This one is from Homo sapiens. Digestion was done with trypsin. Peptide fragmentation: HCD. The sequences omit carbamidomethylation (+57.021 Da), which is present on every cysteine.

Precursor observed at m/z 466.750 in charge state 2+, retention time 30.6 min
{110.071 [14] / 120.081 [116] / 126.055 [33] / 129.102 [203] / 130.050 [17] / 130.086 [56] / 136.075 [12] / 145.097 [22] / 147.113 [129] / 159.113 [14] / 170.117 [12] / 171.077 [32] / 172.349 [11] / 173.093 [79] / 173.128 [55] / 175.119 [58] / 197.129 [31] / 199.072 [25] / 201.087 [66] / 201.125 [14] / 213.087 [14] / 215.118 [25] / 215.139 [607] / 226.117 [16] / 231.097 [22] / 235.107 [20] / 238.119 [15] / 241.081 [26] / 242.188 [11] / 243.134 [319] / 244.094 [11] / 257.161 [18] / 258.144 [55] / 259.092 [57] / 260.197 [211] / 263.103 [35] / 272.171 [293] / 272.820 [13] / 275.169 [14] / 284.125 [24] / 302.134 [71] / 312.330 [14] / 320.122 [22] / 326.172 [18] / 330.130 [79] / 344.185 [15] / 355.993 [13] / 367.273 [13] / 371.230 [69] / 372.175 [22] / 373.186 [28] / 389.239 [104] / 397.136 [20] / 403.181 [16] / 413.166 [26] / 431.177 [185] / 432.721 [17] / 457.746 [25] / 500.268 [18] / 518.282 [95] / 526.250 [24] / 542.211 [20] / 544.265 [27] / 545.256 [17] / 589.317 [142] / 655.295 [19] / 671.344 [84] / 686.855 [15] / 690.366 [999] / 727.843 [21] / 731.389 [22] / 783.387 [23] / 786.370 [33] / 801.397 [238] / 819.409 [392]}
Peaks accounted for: 129.102 y1-H2O | 130.086 y1-NH3 | 145.097 internal TA-CO | 147.113 y1 | 173.093 internal TA | 201.087 internal AQ[+0.9840] | 213.087 internal ET-H2O | 215.139 a2 | 231.097 internal ET | 241.081 internal Q[+0.9840]E-H2O | 242.188 y2-H2O | 243.134 b2 | 259.092 internal Q[+0.9840]E | 260.197 y2 | 284.125 internal ETA-H2O | 302.134 internal ETA | 326.172 b3-H2O | 330.130 internal AQ[+0.9840]E | 344.185 b3 | 371.230 y3-H2O | 372.175 internal Q[+0.9840]EL | 389.239 y3 | 431.177 internal ETAQ[+0.9840] | 457.746 prec-H2O++ | 500.268 y4-H2O | 518.282 y4 | 526.250 b5-H2O | 544.265 b5 | 589.317 y5 | 655.295 b6-H2O | 690.366 y6 | 801.397 y7-H2O | 819.409 y7
Candidate: IETAQ[+0.9840]ELK (0.99)
Mods: deamidation on Q5 | Molecular formula: C40H69N9O16 | Monoisotopic mass: 931.4862 Da | Backbone bonds with an ion: 7 of 7 | Protein match: Nucleoporin p58/p45 (NUP58, Q9BVL2) | Organism: Homo sapiens